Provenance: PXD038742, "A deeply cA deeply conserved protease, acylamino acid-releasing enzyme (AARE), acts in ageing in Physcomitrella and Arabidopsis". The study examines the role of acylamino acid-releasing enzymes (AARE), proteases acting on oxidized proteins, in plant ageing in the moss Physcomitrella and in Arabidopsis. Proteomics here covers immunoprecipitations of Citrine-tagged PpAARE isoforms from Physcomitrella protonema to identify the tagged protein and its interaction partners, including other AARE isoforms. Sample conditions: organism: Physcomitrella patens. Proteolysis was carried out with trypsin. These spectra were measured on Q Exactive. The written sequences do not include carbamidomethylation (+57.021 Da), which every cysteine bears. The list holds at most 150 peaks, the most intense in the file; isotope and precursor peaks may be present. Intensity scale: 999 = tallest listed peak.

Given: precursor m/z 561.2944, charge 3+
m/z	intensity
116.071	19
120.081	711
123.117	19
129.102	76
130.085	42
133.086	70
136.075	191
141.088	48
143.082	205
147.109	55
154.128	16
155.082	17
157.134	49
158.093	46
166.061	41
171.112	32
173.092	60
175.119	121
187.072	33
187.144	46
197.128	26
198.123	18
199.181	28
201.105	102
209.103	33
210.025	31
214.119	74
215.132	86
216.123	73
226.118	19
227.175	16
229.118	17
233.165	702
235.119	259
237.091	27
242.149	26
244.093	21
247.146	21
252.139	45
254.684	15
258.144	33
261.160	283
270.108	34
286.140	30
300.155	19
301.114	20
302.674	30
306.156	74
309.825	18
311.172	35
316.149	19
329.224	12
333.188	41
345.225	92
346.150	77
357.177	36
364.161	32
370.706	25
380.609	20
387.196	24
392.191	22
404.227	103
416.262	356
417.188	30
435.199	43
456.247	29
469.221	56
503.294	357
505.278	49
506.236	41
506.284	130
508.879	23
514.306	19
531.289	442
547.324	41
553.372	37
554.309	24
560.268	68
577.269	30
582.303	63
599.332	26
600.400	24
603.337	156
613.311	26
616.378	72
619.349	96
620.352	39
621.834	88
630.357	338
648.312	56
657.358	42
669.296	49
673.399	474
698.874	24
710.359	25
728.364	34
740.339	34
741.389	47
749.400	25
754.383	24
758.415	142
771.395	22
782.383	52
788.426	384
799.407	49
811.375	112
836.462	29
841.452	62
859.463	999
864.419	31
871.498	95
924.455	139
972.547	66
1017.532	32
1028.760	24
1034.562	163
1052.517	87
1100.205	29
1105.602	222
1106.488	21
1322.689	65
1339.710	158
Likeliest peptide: AAAEPHAYLQVDALGR (prob. 0.99)
Mods: none
Molecular formula: C74H116N22O23
Theoretical neutral mass: 1680.8584 Da
Error: +1.8 ppm
Explained intensity: 35%
Order not fixed by the main ion series: L14-G15
Labelled peaks: {"136.08": "Y immonium", "143.08": "b2", "158.09": "y1-NH3", "175.12": "y1", "214.12": "b3", "242.15": "int. ALG", "286.14": "int. VDA", "300.16": "int. DAL", "306.16": "int. PHA", "345.23": "y3", "346.15": "int. EPH-H2O", "357.18": "int. DALG", "364.16": "int. EPH", "370.71": "y7-H2O^2+", "416.26": "y4", "435.20": "int. AEPH", "456.25": "int. LQVD", "469.22": "int. PHAY", "531.29": "y5", "577.27": "b6", "582.30": "int. PHAYL", "621.83": "y11^2+", "630.36": "y6", "648.31": "b7", "710.36": "int. PHAYLQ", "741.39": "y7-NH3", "754.38": "b15^2+", "758.42": "y7", "811.38": "b8", "871.50": "y8", "924.46": "b9", "1017.53": "y9-NH3", "1034.56": "y9", "1052.52": "b10", "1105.60": "y10", "1322.69": "y12-NH3", "1339.71": "y12"}
Probably co-isolated: FLADGIVATGR, 2+, precursor 560.31. Ions: b2 261.16, y3 333.19, y4 404.23, y5 503.29, y6 616.38, y7 673.40, y8 788.43, y9 859.46, y10 972.55